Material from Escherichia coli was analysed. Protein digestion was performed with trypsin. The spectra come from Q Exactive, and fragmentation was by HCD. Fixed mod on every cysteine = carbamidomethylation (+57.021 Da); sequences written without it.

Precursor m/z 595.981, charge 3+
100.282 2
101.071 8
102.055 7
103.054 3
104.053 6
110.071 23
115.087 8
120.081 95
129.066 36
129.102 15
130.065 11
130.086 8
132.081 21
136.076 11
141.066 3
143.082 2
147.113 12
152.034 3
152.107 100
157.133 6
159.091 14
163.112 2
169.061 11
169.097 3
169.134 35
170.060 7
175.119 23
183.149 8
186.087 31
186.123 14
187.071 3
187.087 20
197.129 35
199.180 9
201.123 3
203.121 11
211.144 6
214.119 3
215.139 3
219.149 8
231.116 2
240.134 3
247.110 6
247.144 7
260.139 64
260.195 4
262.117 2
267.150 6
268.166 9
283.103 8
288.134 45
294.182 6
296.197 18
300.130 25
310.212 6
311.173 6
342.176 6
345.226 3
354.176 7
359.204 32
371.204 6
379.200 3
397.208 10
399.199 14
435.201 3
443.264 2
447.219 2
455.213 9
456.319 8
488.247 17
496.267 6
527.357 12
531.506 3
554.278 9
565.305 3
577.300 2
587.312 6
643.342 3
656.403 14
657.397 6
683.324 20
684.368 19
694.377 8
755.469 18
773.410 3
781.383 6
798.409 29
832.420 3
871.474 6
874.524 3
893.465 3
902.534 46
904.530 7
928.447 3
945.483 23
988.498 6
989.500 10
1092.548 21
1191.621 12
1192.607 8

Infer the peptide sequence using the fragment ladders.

Converting the precursor at m/z 595.981 (3+) to neutral mass gives 1784.921 Da.

Here is the y series, read from the C-terminus and starting from water plus a proton (19.018):
y1 175.119: +156.101 = R
y3 359.204: +184.085 = a gap that could be P + S
y4 488.247: +129.043 = E
y ion 684.368: +196.121 = a gap that could be P + V
y ion 798.409: +114.041 = N
y ion 945.483: +147.074 = F
y ion 1092.548: +147.065 = F
y ion 1191.621: +99.073 = V
Step from the last y ion to MH+: 594.31 = a gap of unknown composition

Stepping through the b ions from the N-terminus, beginning from a proton (1.007):
b2 186.087: +185.080 = a gap that could be A + N, or G + Q
b3 300.130: +114.043 = N
b4 399.199: +99.069 = V

Given the precursor mass, the b ion at 399.199 and the y ion at 1191.621 break bonds that are 196.12 apart: a gap that could be P + V

Partial sequence: [185.080 Da]NV[196.12 Da]VFFN[196.121 Da]E[184.085 Da]R.

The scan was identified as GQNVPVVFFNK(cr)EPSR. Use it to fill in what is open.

- GQ: calculated 185.080, observed 185.080
- PV: calculated 196.121, observed 196.12
- K(cr): calculated 196.121, observed 196.121
- PS: calculated 184.085, observed 184.085
Total: 1784.921 Da calculated, 1784.921 Da from the precursor.

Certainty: firm, 99%
Marked peaks: imm(F) = 120.08; y3 = 359.20; b2 = 186.09; y6 = 798.41; b3 = 300.13; y1 = 175.12; y7 = 945.48; y8 = 1092.55; y5 = 684.37; int. VPV = 296.20; y4 = 488.25; b4 = 399.20; y9 = 1191.62; b2-NH3 = 169.06; imm(Q) = 101.07; b3-NH3 = 283.10; imm(E) = 102.06; y6-NH3 = 781.38; y3-NH3 = 342.18; a4 = 371.20; y9-H2O^2 = 587.31; int. NVP = 311.17; y7-NH3 = 928.45; precursor^2 = 893.47; int. PVVF = 443.26